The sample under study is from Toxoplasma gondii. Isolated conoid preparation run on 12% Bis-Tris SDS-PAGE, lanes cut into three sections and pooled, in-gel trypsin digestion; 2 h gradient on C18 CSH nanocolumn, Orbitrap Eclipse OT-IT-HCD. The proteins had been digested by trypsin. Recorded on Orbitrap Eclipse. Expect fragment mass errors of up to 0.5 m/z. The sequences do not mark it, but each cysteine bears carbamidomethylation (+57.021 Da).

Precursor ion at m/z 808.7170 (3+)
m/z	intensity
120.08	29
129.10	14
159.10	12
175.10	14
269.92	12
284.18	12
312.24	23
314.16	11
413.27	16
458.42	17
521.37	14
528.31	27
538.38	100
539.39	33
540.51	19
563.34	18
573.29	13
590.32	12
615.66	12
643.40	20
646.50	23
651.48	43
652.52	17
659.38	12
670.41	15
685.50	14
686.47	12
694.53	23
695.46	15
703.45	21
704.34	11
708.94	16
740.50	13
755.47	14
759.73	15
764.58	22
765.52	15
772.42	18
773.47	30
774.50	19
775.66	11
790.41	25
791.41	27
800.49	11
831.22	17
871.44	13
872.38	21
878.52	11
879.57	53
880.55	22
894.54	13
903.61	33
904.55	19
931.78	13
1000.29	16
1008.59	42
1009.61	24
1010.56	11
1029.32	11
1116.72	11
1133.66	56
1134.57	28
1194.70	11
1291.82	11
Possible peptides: {"KNTCAQSIDDPWEDIIPEHR": "almost certain"}
Mods: only the fixed ones; Elemental formula: C103H158N30O36S; Monoisotopic mass: 2423.1176 Da; Share of listed intensity explained: 60%; Cleavages seen: 12 of 19; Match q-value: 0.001; Organism: Toxoplasma gondii; Order not fixed by the main ion series: K1-Q6, P17-E18
Fragment assignments: 175.10 [y(1)+], 312.24 [y(2)+], 538.38 [y(4)+], 269.92 [y(4)++], 651.48 [y(5)+], 764.58 [y(6)+], 879.57 [y(7)+], 1008.59 [y(8)+], 1194.70 [y(9)+], 1291.82 [y(10)+], 646.50 [y(10)++], 703.45 [b(6)+], 790.41 [b(7)+], 903.61 [b(8)+], 1133.66 [b(10)+], 708.94 [b(12)++], 773.47 [b(13)++], 831.22 [b(14)++], 521.37 [y(4)-NH3+], 685.50 [b(6)-H2O+], 772.42 [b(7)-H2O+], 878.52 [b(15)-H2O++], 1116.72 [b(19)-H2O++], 159.10 [Imm-W], 539.39 [y(4)+ 13C], 652.52 [y(5)+ 13C], 704.34 [b(6)+ 13C], 880.55 [y(7)+ 13C], 904.55 [b(8)+ 13C], 1009.61 [y(8)+ 13C], 1134.57 [b(10)+ 13C]